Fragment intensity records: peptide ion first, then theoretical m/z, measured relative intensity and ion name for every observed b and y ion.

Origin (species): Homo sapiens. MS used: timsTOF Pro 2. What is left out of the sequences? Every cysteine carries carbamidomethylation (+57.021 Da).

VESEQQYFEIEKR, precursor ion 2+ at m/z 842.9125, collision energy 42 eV
303.214 41 y2
432.257 100 y3
545.341 39 y4
573.251 8 b5
674.383 42 y5
701.310 28 b6
821.452 90 y6
864.373 56 b7
984.515 59 y7
1112.573 36 y8
1140.484 36 b9
1240.632 22 y9

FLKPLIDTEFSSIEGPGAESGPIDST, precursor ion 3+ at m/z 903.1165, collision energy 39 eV
322.124 55 y3
435.209 100 y4
529.300 54 b9^2+
532.261 30 y5
589.283 12 y6
602.834 34 b10^2+
646.350 56 b11^2+
676.315 49 y7
689.866 47 b12^2+
712.476 38 b6
746.408 54 b13^2+
805.357 77 y8
810.930 12 b14^2+
827.503 41 b7
839.440 38 b15^2+
876.395 31 y9
928.550 33 b8
1016.517 37 b19^2+
1030.469 17 y11
1057.593 62 b9
1060.033 59 b20^2+
1087.490 39 y12
1088.544 38 b21^2+
1137.070 44 b22^2+
1193.612 62 b23^2+
1204.661 37 b10
1216.533 27 y13
1251.126 62 b24^2+
1291.693 30 b11
1294.642 42 b25^2+
1329.617 13 y14
1378.725 31 b12
1491.809 31 b13
1503.681 48 y16
1620.852 29 b14
1677.873 38 b15

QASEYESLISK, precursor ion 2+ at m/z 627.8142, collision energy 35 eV
234.145 57 y2
347.229 32 y3
547.345 62 y5
676.388 100 y6
839.451 83 y7
908.400 66 b8
968.494 25 y8
1055.526 94 y9
1108.516 45 b10
1126.563 50 y10

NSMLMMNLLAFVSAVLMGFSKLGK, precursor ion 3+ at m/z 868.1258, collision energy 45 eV
333.123 66 b3
446.207 58 b4
575.836 100 y11^2+
736.435 46 y7
742.421 49 y14^2+
867.476 57 y8
980.560 40 y9
1013.565 52 y19^2+
1079.085 56 y20^2+
1135.627 52 y21^2+
1237.697 8 y12
1336.766 19 y13
1554.871 16 y15

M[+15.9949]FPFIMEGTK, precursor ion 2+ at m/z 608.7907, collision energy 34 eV
305.182 68 y3
565.265 63 y5
678.349 100 y6
825.417 27 y7
922.470 47 y8